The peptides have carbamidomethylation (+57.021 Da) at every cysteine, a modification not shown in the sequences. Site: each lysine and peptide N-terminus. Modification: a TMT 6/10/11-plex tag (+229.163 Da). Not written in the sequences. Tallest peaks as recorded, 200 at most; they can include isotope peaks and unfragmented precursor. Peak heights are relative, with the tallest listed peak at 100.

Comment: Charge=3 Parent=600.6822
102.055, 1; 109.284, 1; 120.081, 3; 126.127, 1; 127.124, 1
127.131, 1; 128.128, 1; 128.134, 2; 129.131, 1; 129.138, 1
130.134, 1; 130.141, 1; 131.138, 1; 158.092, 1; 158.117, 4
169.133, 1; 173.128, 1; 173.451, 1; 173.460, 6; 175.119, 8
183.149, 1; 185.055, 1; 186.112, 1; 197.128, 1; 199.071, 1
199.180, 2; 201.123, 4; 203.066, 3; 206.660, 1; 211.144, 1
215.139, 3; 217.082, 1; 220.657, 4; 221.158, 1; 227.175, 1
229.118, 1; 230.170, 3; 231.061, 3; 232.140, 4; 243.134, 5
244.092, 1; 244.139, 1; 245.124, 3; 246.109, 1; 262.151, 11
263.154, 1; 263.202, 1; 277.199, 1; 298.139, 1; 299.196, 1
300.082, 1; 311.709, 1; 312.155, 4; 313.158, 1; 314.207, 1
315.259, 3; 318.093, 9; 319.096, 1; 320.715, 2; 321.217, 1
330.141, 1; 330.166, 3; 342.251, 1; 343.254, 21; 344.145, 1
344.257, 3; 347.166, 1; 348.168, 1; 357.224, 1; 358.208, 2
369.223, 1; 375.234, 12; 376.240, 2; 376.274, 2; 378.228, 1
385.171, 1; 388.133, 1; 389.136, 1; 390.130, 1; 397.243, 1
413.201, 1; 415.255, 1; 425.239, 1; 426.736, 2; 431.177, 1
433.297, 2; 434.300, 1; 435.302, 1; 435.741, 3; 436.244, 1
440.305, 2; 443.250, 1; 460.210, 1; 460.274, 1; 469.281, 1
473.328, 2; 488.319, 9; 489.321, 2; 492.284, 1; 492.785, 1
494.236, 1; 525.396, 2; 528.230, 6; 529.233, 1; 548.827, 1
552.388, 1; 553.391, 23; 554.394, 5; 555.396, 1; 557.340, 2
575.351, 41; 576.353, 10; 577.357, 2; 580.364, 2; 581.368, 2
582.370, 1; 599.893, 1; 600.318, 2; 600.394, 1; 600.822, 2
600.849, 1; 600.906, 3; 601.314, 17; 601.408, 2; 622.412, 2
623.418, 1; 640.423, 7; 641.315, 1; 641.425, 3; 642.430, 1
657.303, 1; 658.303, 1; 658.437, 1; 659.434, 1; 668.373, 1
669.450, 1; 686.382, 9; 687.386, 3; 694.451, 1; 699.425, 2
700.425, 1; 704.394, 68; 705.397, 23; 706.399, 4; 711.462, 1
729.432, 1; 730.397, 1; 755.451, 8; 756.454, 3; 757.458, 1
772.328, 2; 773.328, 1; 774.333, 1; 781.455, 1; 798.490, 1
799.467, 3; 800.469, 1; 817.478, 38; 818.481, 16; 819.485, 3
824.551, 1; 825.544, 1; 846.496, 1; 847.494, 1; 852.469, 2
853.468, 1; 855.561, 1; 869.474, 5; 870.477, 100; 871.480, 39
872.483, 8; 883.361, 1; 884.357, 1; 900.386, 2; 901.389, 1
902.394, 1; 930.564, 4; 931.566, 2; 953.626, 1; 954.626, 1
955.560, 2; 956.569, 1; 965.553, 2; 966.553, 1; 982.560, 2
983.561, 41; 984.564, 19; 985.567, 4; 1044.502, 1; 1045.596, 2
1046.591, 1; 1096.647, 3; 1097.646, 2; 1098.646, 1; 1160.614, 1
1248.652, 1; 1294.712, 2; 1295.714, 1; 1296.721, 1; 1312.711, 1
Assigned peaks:
- y1 +R, 175.119
- y2 +S, 262.151
- y3 +L, 375.234
- y4 +L, 488.319
- y5 +S, 575.351
- y6 +E, 704.394
- y7 +L, 817.478
- y8 +L, 930.564
- y9 +D, 1045.596
- y10 +D, 1160.614
- b1 +L, 343.254
- b2 +P, 440.305
- b3 +L, 553.391
- b4 +S, 640.423
- b5 +D, 755.451
- b6 +D, 870.477
- b7 +L, 983.561
- b8 +L, 1096.647
- b10 +ES, 1312.711
- y1-NH3, 158.092
- y2-H2O, 244.139
- y2-NH3, 245.124
- y3-H2O, 357.224
- y3-NH3, 358.208
- y5-H2O, 557.340
- y6-H2O, 686.382
- y7-H2O, 799.467
- b4-H2O, 622.412
- b6-H2O, 852.469
- b7-H2O, 965.553
- b10-H2O, 1294.712
- a1, 315.259
- a3, 525.396
- a7, 955.560
- int LS-CO, 173.128
- int PL-CO, 183.149
- int SD-H2O, 185.055
- int ES-H2O, 199.071
- int LL-CO, 199.180
- int LS, 201.123
- int SD, 203.066
- int PL, 211.144
- int LE-CO, 215.139
- int ES, 217.082
- int LL, 227.175
- int DL, 229.118
- int DD, 231.061
- int LE, 243.134
- int SDD-H2O, 300.082
- int LES-H2O, 312.155
- int SLL, 314.207
- int SDD, 318.093
- int LES, 330.166
- int DDL, 344.145
- int PLSD, 413.201
- int LSDD, 431.177
- int LLES, 443.250
- int PLSDD, 528.230
- int PLSDDL, 641.315
- imm(E), 102.055
- cleaved tag, 230.170
- tag reporter, 126.127
- tag reporter, 127.124
- tag reporter, 127.131
- tag reporter, 128.128
- tag reporter, 128.134
- tag reporter, 129.131
- tag reporter, 129.138
- tag reporter, 130.134
- tag reporter, 130.141
- tag reporter, 131.138
- y2+i, 263.154
- int LES-H2O+i, 313.158
- int SDD+i, 319.096
- b1+i, 344.257
- y3+i, 376.240
- y4+i, 489.321
- int PLSDD+i, 529.233
- b3+i, 554.394
- b3+2i, 555.396
- y5+i, 576.353
- y5+2i, 577.357
- b4-H2O+i, 623.418
- b4+i, 641.425
- b4+2i, 642.430
- y6-H2O+i, 687.386
- y6+i, 705.397
- y6+2i, 706.399
- b5+i, 756.454
- b5+2i, 757.458
- y7-H2O+i, 800.469
- y7+i, 818.481
- y7+2i, 819.485
- b6-H2O+i, 853.468
- b6+i, 871.480
- b6+2i, 872.483
- y8+i, 931.566
- a7+i, 956.569
- b7-H2O+i, 966.553
- b7+i, 984.564
- b7+2i, 985.567
- y9+i, 1046.591
- b8+i, 1097.646
- b8+2i, 1098.646
- b10-H2O+i, 1295.714
- b10-H2O+2i, 1296.721
Proposed sequence: LPLSDDLLESLLSR
ID confidence: very high
Mods: only the fixed ones
Molecular formula: C77[13C]4H139N18[15N]O26
Calculated mass: 1799.0243 Da
Cleavages seen: 13 of 13
Species: Homo sapiens
Observed mass: 1799.025 Da
Order taken from the database: none

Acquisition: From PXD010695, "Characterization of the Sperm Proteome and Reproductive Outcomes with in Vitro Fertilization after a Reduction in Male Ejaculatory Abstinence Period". The sample originates from Homo sapiens. Experimental condition: material: sperm from semen; clinical group: normal. Protease for the digest: trypsin. Instrument and fragmentation method: Orbitrap Fusion, HCD.